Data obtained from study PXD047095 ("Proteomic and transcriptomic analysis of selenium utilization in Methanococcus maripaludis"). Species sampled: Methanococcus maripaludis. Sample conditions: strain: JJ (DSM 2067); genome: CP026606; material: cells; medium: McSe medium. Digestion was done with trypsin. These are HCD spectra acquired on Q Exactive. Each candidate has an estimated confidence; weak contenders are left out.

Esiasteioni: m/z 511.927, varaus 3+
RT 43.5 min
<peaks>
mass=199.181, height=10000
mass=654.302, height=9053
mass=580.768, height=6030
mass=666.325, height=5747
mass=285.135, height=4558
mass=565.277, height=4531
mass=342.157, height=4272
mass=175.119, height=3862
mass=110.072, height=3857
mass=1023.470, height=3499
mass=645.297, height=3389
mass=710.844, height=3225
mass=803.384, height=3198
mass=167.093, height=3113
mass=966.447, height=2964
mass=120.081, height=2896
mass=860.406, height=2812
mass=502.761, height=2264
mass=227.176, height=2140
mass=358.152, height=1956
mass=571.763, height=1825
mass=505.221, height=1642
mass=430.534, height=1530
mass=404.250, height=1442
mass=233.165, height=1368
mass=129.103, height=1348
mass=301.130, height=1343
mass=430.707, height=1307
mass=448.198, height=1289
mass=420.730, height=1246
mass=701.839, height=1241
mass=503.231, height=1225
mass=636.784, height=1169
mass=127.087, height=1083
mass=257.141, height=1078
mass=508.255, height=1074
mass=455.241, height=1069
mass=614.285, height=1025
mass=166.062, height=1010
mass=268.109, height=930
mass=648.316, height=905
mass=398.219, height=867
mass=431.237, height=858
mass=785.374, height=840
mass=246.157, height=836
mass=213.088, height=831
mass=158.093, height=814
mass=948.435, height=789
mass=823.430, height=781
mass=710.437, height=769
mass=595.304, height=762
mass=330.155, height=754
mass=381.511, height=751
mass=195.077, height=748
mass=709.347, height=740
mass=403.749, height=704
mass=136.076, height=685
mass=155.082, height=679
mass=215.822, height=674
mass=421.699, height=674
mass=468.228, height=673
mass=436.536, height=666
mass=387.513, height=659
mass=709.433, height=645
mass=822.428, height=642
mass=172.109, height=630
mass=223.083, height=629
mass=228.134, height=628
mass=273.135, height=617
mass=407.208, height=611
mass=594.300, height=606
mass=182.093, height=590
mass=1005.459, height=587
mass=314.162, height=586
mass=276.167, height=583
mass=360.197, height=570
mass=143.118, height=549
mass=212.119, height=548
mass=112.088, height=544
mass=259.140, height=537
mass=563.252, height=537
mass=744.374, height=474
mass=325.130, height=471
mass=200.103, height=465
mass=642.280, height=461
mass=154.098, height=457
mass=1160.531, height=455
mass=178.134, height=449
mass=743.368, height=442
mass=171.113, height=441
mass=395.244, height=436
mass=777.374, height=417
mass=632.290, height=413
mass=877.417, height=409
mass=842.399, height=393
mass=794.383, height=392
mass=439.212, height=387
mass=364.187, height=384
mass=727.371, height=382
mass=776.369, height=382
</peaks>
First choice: IIFHYH[Carbamidomethyl]TGTMTR (confidence 80%) or IIFH[Carbamidomethyl]YHTGTMTR (confidence 5%)
These differ only in where the modification sits.
Taxon: Methanococcus maripaludis
Precursor neutral mass: 1532.759 Da
Explained peaks, assuming the first: 199.181 a2 | 654.302 y10++ | 580.768 y9++ | 666.325 y6 | 285.135 FH internal | 565.277 y5 | 175.119 y1 | 110.072 imm H | 1023.470 y8 | 645.297 y10-H2O++ | 710.844 y11++ | 120.081 imm F | 860.406 y7 | 227.176 b2 | 358.152 YH[Carbamidomethyl] internal | 571.763 y9-H2O++ | 301.130 HY internal | 430.707 y7++ | 448.198 FHY internal | 701.839 y11-H2O++ | 503.231 y8-H2O++ | 257.141 FH-CO internal | 508.255 y4 | 648.316 y6-H2O | 398.219 IFH internal | 158.093 y1-NH3 | 330.155 YH[Carbamidomethyl]-CO internal | 136.076 imm Y | 421.699 y7-H2O++ | 436.536 y10+++ | 387.513 y9+++ | 273.135 HY-CO internal | 407.208 y3 | 1005.459 y8-H2O | 276.167 y2 | 112.088 imm R-NH3 | 259.140 y2-NH3 | 642.280 FHYH[Carbamidomethyl] internal | 1160.531 y9 | 842.399 y7-H2O